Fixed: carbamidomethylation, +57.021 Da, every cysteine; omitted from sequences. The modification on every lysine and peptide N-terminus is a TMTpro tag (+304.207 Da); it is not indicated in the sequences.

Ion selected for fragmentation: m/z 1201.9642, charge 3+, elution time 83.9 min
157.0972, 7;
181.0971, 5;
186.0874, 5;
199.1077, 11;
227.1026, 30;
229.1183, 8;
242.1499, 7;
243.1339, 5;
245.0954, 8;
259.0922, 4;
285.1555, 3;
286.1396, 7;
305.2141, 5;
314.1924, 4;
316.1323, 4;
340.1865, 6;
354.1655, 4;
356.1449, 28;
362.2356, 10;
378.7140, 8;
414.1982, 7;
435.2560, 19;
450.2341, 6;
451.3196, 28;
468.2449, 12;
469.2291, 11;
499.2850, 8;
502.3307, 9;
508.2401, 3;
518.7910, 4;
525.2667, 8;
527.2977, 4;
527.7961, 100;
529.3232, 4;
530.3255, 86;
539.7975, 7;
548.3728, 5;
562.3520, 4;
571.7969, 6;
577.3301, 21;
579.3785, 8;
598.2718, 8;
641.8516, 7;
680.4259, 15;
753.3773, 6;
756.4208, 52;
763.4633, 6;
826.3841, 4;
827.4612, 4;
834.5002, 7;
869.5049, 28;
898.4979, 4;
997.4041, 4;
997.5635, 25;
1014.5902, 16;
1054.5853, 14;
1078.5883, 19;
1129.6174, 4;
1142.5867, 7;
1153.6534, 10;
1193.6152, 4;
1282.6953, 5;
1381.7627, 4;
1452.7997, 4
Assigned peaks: y1 +K at 451.3196, y2 +Q at 579.3785, y3 +T at 680.4259, y4 +M[Oxidation] at 827.4612, y5 +A at 898.4979, y7 +PM[Oxidation] at 1142.5867, y7(2+) at 571.7969, b1 +G at 362.2356, b3 +PA at 530.3255, b5 +PE at 756.4208, b6 +L at 869.5049, b7 +Q at 997.5635, b8 +G at 1054.5853, b9 +V at 1153.6534, b10 +E at 1282.6953, b11 +V at 1381.7627, b12 +A at 1452.7997, y2-NH3 at 562.3520, y4-CH4SO at 763.4633, y5-CH4SO at 834.5002, y7-CH4SO at 1078.5883, y7-CH4SO(2+) at 539.7975, y8-CH4SO at 1193.6152, a3 at 502.3307, GV internal at 157.0972, QG internal at 186.0874, PE-CO internal at 199.1077, PE internal at 227.1026, VE internal at 229.1183, LQ internal at 242.1499, EL internal at 243.1339, PM[Oxidation] internal at 245.0954, EE internal at 259.0922, QGV internal at 285.1555, GVE internal at 286.1396, PM[Oxidation]A internal at 316.1323, PEL internal at 340.1865, PEE internal at 356.1449, QGVE internal at 414.1982, PELQ internal at 468.2449, PEEL internal at 469.2291, PELQG internal at 525.2667, PEELE internal at 598.2718, tag ion at 305.2141
Shortlist:
  GPAPELQGVEVALAPEELELDPM[Oxidation]AM[Oxidation]TQK (confidence 99%)
Mods: oxidation on M23 and oxidation on M25
Calculated monoisotopic mass: 3602.8709 Da
Precursor mass error: -0.0 ppm
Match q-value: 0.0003
Neutral mass: 3602.871 Da

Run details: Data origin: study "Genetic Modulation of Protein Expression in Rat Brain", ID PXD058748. The sample under study is from Rattus norvegicus. Conditions of this sample: material: whole brain. Proteins were proteolysed with trypsin. Spectra were acquired by HCD fragmentation; the instrument was Orbitrap Fusion.